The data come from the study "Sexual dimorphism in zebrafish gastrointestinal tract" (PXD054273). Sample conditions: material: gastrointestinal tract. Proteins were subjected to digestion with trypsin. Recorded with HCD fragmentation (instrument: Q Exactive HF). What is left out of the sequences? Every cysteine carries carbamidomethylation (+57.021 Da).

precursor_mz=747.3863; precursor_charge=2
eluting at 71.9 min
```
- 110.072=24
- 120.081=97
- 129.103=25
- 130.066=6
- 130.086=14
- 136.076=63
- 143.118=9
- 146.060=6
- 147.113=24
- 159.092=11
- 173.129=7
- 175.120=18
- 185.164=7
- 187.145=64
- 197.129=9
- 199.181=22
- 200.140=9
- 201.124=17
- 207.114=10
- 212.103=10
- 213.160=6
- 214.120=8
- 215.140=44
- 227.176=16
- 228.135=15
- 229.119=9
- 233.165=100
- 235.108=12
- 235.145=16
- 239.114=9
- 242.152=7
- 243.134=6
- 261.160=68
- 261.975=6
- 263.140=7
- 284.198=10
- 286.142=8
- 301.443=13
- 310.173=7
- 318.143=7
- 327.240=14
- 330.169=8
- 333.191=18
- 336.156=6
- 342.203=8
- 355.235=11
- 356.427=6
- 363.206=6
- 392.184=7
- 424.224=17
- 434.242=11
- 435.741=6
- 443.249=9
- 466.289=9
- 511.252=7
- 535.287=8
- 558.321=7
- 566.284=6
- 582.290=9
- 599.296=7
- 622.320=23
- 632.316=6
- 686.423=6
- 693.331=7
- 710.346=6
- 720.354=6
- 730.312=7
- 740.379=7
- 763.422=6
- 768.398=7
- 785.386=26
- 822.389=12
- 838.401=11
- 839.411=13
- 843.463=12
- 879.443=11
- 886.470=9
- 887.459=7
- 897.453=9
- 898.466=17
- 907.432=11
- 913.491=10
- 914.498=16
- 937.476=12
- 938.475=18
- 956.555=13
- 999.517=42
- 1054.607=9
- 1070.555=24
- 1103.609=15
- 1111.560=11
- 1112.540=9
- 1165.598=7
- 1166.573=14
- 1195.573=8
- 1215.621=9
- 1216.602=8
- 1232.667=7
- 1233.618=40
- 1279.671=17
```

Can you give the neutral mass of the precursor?
Using (m/z − 1.00728) × 2, the mass is 1492.758 Da.

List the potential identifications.
FLYATLYSTTWK
Assignment confidence: high, 99%

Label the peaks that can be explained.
[(120.08, "imm. F"), (129.10, "y1-H2O"), (130.09, "y1-NH3"), (136.08, "imm. Y"), (147.11, "y1"), (159.09, "imm. W"), (207.11, "YA-CO internal"), (233.17, "a2"), (235.11, "YA internal"), (261.16, "b2"), (318.14, "YAT-H2O internal"), (333.19, "y2"), (336.16, "YAT internal"), (424.22, "b3"), (434.24, "y3"), (535.29, "y4"), (622.32, "y5"), (785.39, "y6"), (898.47, "y7"), (999.52, "y8"), (1070.56, "y9"), (1216.60, "y10-NH3"), (1233.62, "y10")]
Likely interfering peptide: TILDLVQQASNYK [z=2] - b2 215.14, b4 443.25, y4 511.25, y5 582.29, y6 710.35, y7 838.40, y8 937.48